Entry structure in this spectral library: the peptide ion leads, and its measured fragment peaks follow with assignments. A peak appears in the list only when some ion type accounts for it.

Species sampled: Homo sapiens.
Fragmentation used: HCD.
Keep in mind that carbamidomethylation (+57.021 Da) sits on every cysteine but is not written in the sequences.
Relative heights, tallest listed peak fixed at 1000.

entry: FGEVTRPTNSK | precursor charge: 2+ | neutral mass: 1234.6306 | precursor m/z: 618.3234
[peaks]
	120.081 1000 <immonium F>
	129.103 293 <y1-H2O>
	130.087 175 <y1-NH3>
	147.113 331 <y1>
	177.103 201 <a2>
	187.071 102 <GE internal>
	201.123 66 <VT internal>
	205.098 669 <b2>
	216.135 116 <y2-H2O>
	229.119 36 <EV internal>
	234.145 344 <y2>
	286.140 89 <GEV internal>
	306.145 84 <a3>
	331.161 37 <y3-NH3>
	334.140 851 <b3>
	348.189 100 <y3>
	405.214 135 <a4>
	433.210 143 <b4>
	451.757 141 <y8++>
	507.273 82 <y9-H2O++>
	507.771 85 <y9-NH3++>
	516.281 311 <y9++>
	528.275 38 <y5-H2O>
	529.262 81 <y5-NH3>
	536.280 67 <y10-NH3++>
	544.790 606 <y10++>
	546.289 475 <y5>
	609.320 289 <precursor-H2O++>
	609.815 502 <precursor-NH3++>
	662.364 71 <a6>
	685.363 72 <y6-NH3>
	690.357 412 <b6>
	702.388 254 <y6>
	785.423 132 <y7-H2O>
	786.414 224 <y7-NH3>
	803.438 859 <y7>
	885.482 141 <y8-NH3>
	888.459 89 <b8>
	902.506 462 <y8>
	1002.503 331 <b9>
	1014.530 86 <y9-NH3>
	1031.551 279 <y9>
	1071.544 169 <y10-NH3>
	1088.574 472 <y10>
Match probability: 99%

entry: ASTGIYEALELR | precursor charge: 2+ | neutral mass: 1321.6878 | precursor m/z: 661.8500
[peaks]
	288.203 122 <y2>
	299.135 147 <b4-H2O>
	317.146 130 <b4>
	359.194 28 <STGI internal>
	402.235 116 <a5>
	412.219 53 <b5-H2O>
	417.248 81 <y3>
	430.230 66 <b5>
	530.331 108 <y4>
	573.811 122 <y10-H2O++>
	601.367 239 <y5>
	730.409 303 <y6>
	893.473 1000 <y7>
	1006.563 125 <y8>
	1063.581 260 <y9>
	1164.629 72 <y10>
Match probability: 99%

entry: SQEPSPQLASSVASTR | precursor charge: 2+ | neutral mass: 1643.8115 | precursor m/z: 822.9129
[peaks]
	175.119 54 <y1>
	185.092 72 <PS internal>
	199.070 86 <b2-NH3>
	216.098 949 <b2>
	226.119 162 <PQ internal>
	276.168 36 <y2>
	328.114 155 <b3-NH3>
	345.141 562 <b3>
	410.200 55 <PSPQ internal>
	434.235 177 <y4>
	550.291 83 <y11-NH3++>
	558.803 910 <y11++>
	620.333 199 <y6>
	650.846 794 <y13++>
	707.373 389 <y7>
	715.363 52 <y14++>
	715.870 76 <y14++ isotope>
	778.407 638 <y8>
	814.398 45 <precursor-NH3++>
	891.490 393 <y9>
	1019.546 65 <y10>
	1116.597 707 <y11>
	1203.630 154 <y12>
	1300.682 1000 <y13>
	1429.714 151 <y14>
Match probability: 99%

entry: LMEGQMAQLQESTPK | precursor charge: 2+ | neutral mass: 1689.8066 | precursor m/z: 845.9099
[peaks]
	217.137 473 <a2>
	244.165 759 <y2>
	245.132 493 <b2>
	297.118 77 <EGQ-H2O internal>
	315.129 176 <EGQ internal>
	345.212 295 <y3>
	374.174 211 <b3>
	432.244 228 <y4>
	446.172 81 <MEGQ internal>
	542.230 89 <b5-NH3>
	559.255 265 <b5>
	561.288 328 <y5>
	689.347 430 <y6>
	690.299 249 <b6>
	723.851 282 <y13++>
	761.326 186 <b7>
	789.368 81 <y14++>
	802.431 540 <y7>
	836.918 299 <precursor-H2O++>
	837.396 283 <precursor-NH3++>
	889.390 92 <b8>
	930.491 645 <y8>
	1001.529 1000 <y9>
	1130.528 83 <b10>
	1132.569 889 <y10>
	1260.610 95 <y11>
	1317.640 397 <y12>
	1429.649 96 <b13-H2O>
	1446.682 281 <y13>
	1447.657 355 <b13>
Match probability: 99%

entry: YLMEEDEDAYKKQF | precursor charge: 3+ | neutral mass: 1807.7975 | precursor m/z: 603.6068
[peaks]
	101.071 47 <immonium Q>
	102.055 44 <immonium E>
	104.053 101 <immonium M>
	120.081 132 <immonium F>
	136.076 1000 <immonium Y>
	217.137 81 <LM-CO internal>
	233.095 100 <ME-CO internal>
	245.077 32 <ED internal>
	245.132 37 <LM internal>
	249.159 660 <a2>
	261.090 138 <ME internal>
	276.134 58 <y2-H2O>
	277.118 52 <y2-NH3>
	277.154 186 <b2>
	294.145 42 <y2>
	390.132 40 <MEE internal>
	422.240 73 <y3>
	505.159 32 <MEED internal>
	550.335 74 <y4>
	627.785 38 <y10-H2O++>
	628.277 31 <y10-NH3++>
	636.790 88 <y10++>
	692.308 65 <y11-H2O++>
	701.310 101 <y11++>
	713.402 39 <y5>
	766.832 303 <y12++>
	784.434 45 <y6>
	823.375 83 <y13++>
	899.462 55 <y7>
	1028.502 44 <y8>
	1143.535 49 <y9>
	1272.570 37 <y10>
	1273.579 37 <y10 isotope>
Match probability: 99%